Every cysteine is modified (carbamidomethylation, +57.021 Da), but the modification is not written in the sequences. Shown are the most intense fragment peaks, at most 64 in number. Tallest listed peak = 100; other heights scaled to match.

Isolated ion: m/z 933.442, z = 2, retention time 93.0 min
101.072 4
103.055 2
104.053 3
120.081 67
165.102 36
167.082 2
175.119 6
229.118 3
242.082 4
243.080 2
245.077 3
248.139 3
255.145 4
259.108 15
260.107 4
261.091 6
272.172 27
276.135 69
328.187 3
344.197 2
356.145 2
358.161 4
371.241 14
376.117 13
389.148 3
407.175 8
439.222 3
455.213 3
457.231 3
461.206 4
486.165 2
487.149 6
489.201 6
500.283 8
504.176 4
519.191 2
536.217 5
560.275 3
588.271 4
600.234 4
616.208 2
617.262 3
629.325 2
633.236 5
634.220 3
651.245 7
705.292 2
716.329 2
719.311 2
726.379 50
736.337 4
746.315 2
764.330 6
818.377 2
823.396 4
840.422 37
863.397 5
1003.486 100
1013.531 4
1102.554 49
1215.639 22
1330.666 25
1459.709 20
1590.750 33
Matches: {"FQMEDLVYNPEQ[+0.9840]VPR": 0.99}
Modifications: deamidation on Q12
Chemical formula: C83H124N20O27S
Theoretical neutral mass: 1864.8666 Da
Protein match: Alpha-2-macroglobulin-like protein 1 (A2ML1, A8K2U0)
Protein positions: 419-433
Taxon: Homo sapiens
Marked peaks:
101.072 4 immonium Q
103.055 2 ?
104.053 3 immonium M
120.081 67 immonium F
165.102 36 ?
167.082 2 ?
175.119 6 y1
229.118 3 internal DL
242.082 4 ?
243.080 2 internal ME-H2O
245.077 3 internal ED
248.139 3 a2
255.145 4 y2-NH3
259.108 15 b2-NH3
260.107 4 internal QM
261.091 6 internal ME
272.172 27 y2
276.135 69 b2
328.187 3 internal DLV
344.197 2 ?
356.145 2 internal PEQ[+0.9840]
358.161 4 internal EDL
371.241 14 y3
376.117 13 internal MED
389.148 3 internal QME
407.175 8 b3
439.222 3 ?
455.213 3 internal PEQ[+0.9840]V
457.231 3 internal EDLV
461.206 4 ?
486.165 2 ?
487.149 6 ?
489.201 6 internal MEDL
500.283 8 y4
504.176 4 internal QMED
519.191 2 b4-NH3
536.217 5 b4
560.275 3 ?
588.271 4 ?
600.234 4 ?
616.208 2 ?
617.262 3 ?
629.325 2 y5
633.236 5 b5-H2O
634.220 3 b5-NH3
651.245 7 b5
705.292 2 ?
716.329 2 ?
719.311 2 ?
726.379 50 y6
736.337 4 a6
746.315 2 b6-H2O
764.330 6 b6
818.377 2 ?
823.396 4 y7-NH3
840.422 37 y7
863.397 5 b7
1003.486 100 y8
1013.531 4 ?
1102.554 49 y9
1215.639 22 y10
1330.666 25 y11
1459.709 20 y12
1590.750 33 y13

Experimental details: In terms of species, the sample is from Homo sapiens. Conditions of this sample: material: saliva; clinical group: healthy; fraction: 1. Digestion was done with trypsin. Precursors were fragmented using HCD.